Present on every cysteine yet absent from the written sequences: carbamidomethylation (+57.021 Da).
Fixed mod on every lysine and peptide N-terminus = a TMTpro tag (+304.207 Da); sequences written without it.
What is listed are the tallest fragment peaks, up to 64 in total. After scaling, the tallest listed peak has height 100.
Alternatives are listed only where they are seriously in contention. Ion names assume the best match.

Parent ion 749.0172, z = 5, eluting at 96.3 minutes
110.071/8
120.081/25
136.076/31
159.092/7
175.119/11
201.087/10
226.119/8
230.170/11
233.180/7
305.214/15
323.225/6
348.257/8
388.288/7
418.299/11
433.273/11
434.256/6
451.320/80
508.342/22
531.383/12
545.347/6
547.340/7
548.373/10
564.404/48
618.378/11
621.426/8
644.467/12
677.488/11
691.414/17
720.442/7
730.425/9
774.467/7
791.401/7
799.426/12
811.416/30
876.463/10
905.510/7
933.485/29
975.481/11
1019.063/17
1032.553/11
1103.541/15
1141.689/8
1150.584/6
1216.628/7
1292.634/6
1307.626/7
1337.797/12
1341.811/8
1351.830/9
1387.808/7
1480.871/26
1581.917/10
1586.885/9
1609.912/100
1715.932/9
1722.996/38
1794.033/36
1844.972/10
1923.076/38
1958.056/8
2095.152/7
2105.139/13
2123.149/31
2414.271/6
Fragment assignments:
internal AE	201.09
internal PQ	226.12
cleaved tag	305.21
b1	418.30
y1	451.32
b2	531.38
y2	564.40
b3	644.47
y3	677.49
b15²⁺	1019.06
b7	1141.69
b9	1351.83
b10	1480.87
a11	1581.92
b11	1609.91
b12	1723.00
b13	1794.03
b14	1923.08
Peptide call: LLIPERDPLEEIAENSPQTAANSAAELLK - near certain, 99%
Chemical formula: C152[13C]14H276N38[15N]4O54
Calculated mass: 3740.0493 Da
Observed mass: 3740.050 Da
Residues the ladder does not order: P4-D7, P8-L9, S16-E26

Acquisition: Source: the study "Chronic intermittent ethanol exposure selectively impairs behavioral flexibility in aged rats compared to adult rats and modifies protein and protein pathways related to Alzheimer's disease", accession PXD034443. Material from Rattus norvegicus was analysed. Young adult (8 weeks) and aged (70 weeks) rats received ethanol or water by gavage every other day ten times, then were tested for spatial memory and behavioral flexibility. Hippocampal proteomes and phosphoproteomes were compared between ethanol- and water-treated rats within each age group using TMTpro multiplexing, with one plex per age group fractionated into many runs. Sample details: material: hippocampus; time: aged (70 weeks old at start); tmt mix: ethanol gavage and water gavage rats; fraction: 24. Protease for the digest: trypsin. Note that the instrument was Q Exactive HF.